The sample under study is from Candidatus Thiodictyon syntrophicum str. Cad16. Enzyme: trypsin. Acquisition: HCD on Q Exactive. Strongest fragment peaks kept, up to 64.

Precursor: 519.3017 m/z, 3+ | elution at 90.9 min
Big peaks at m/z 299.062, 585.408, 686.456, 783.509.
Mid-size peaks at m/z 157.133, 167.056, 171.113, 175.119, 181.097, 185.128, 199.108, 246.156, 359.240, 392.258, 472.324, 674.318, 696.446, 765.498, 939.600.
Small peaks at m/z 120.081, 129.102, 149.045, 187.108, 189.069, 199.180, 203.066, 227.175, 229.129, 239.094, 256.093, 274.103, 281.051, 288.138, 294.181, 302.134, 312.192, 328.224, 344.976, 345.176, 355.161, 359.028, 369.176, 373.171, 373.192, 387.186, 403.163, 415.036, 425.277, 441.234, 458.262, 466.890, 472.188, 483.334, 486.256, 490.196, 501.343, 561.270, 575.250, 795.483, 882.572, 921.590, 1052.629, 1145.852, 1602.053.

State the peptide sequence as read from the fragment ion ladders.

The precursor sits at m/z 519.3017 with charge 3+, so the neutral mass is 1554.883 Da.

The y series is read from the C-terminus and starts from water plus a proton (19.018):
y1 175.119: +156.101 = R
y2 246.156: +71.037 = A
y3 359.240: +113.084 = L/I
y4 472.324: +113.084 = L/I
y5 585.408: +113.084 = L/I
y6 686.456: +101.048 = T
y7 783.509: +97.053 = P
y8 882.572: +99.063 = V
y9 939.600: +57.028 = G
Delta (MH+ - last y): 616.29 = a gap of unknown composition

Stepping through the b ions from the N-terminus, beginning from a proton (1.007):
b2 185.128: +184.121 = possibly A + L/I
b4 387.186: +202.058 = possibly A + M, or C + V, or D + S
b5 486.256: +99.070 = V
b7 674.318: +188.062 = possibly G + M, or S + T

b 486.256 plus y 939.600 differs from the neutral mass plus two protons by 131.04 = M

These steps get as far as {184.121}{202.058}VMGVPTLLLAR, leaving the gaps open. L = Leu or Ile.

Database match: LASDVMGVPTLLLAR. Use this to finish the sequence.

LA accounts for the 184.121 gap (calc. 184.121).
SD accounts for the 202.058 gap (calc. 202.059).
Whole peptide: calculated 1554.880 Da, measured 1554.883.

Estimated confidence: 0.99
Peaks accounted for:
175.119: y1 +R
246.156: y2 +A
359.240: y3 +L
472.324: y4 +L
585.408: y5 +L
686.456: y6 +T
783.509: y7 +P
392.258: y7²⁺
882.572: y8 +V
939.600: y9 +G
185.128: b2 +LA
387.186: b4 +SD
486.256: b5 +V
674.318: b7 +MG
229.129: y2-NH3
765.498: y7-H2O
921.590: y9-H2O
1052.629: y10-H2O
369.176: b4-H2O
157.133: a2
458.262: a5
171.113: internal PT-CO
181.097: internal PT-H2O
189.069: internal MG
199.108: internal PT
199.180: internal LL-CO
203.066: internal SD
227.175: internal LL
256.093: internal ASD-H2O
274.103: internal ASD
288.138: internal VMG
294.181: internal PTL-H2O
302.134: internal SDV
312.192: internal PTL
328.224: internal TLL
373.171: internal ASDV
403.163: internal DVMG
425.277: internal PTLL